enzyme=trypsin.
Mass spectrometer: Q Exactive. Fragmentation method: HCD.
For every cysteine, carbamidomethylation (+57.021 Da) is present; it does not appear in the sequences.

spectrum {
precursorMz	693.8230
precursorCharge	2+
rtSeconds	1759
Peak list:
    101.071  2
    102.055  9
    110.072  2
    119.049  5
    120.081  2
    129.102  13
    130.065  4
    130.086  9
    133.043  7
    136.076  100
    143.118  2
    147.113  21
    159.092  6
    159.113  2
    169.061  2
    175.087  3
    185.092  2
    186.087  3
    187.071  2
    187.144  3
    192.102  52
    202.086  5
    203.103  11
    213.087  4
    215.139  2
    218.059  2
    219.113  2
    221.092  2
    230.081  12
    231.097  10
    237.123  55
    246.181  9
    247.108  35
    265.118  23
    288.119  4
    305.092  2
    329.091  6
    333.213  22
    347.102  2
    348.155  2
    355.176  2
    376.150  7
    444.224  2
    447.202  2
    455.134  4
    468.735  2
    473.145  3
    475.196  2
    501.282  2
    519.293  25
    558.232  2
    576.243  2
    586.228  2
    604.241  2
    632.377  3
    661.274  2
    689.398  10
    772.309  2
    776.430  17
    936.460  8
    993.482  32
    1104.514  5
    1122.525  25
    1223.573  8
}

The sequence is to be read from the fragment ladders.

Given a precursor m/z of 693.8230 and a charge of 2+, the neutral mass equals 1385.631 Da.

y series, C-terminal residue first, counted from water plus a proton (19.018):
y1 147.113: +128.095 = K
y2 246.181: +99.068 = V
y3 333.213: +87.032 = S
y4 519.293: +186.080 = W
y5 632.377: +113.084 = L/I
y6 689.398: +57.021 = G
y7 776.430: +87.032 = S
y8 936.460: +160.030 = C(+57.02)
y9 993.482: +57.022 = G
y10 1122.525: +129.043 = E
y11 1223.573: +101.048 = T
From the final y ion to the whole peptide (MH+): 163.07 = Y

Spectrum assigned to YTEGCSGIWSVK (calc. 1385.629 Da). Note that the steps do not separate L from I.

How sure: 0.99
Peak identities: imm. Y at 136.076; a2 at 237.123; b2-H2O at 247.108; y9 at 993.482; y4 at 519.293; y10 at 1122.525; b2 at 265.118; y3 at 333.213; y1 at 147.113; y7 at 776.430; y1-H2O at 129.102; internal TE-CO at 203.103; internal TE at 231.097; y6 at 689.398; y1-NH3 at 130.086; y2 at 246.181; imm. E at 102.055; y8 at 936.460; y11 at 1223.573; imm. C(cam) at 133.043; b3-H2O at 376.150; imm. W at 159.092; internal EGC-H2O at 329.091; y10-H2O at 1104.514; internal TE-H2O at 213.087; internal TEG at 288.119; y5 at 632.377; internal EG at 187.071; internal EG-H2O at 169.061; internal GC at 218.059; internal GCS at 305.092; internal EGC at 347.102; y4-H2O at 501.282; y8++ at 468.735; internal SGIW at 444.224